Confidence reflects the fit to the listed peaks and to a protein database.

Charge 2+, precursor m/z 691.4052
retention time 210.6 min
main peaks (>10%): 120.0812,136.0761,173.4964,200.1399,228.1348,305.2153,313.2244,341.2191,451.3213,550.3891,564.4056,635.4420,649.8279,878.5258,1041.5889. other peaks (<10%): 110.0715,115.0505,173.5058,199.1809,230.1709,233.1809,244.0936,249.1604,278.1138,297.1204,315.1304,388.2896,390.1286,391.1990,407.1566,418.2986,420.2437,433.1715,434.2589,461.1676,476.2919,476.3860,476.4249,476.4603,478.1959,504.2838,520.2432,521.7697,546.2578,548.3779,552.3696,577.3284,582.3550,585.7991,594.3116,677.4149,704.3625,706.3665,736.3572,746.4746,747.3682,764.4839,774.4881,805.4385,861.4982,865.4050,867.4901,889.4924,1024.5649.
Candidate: LNYLDQIAK[TMTpro]
ID confidence: good, 90%
Modified residues: a TMTpro tag on K9 | Explained intensity: 46% | Backbone bonds with an ion: 5 of 8 | Precursor neutral mass: 1380.796 Da | Stretches of unproven order: L1-N2, D5-Q6, I7-A8
Peak annotations:
- 228.13: b2
- 451.32: y1
- 635.44: y3
- 878.53: y5
- 200.14: a2
- 136.08: Y immonium
- 305.22: tag ion
- 747.37: b6
- 504.28: b4
- 244.09: DQ internal
- 278.11: NY internal
- 746.47: y4-NH3
- 861.50: y5-NH3
- 391.20: b3
- 520.24: YLDQ internal

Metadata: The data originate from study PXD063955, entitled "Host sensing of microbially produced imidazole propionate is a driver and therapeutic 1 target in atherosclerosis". Organism of origin: Mus musculus. Cleavage enzyme: trypsin. Note that the data were acquired on Orbitrap Fusion with HCD fragmentation.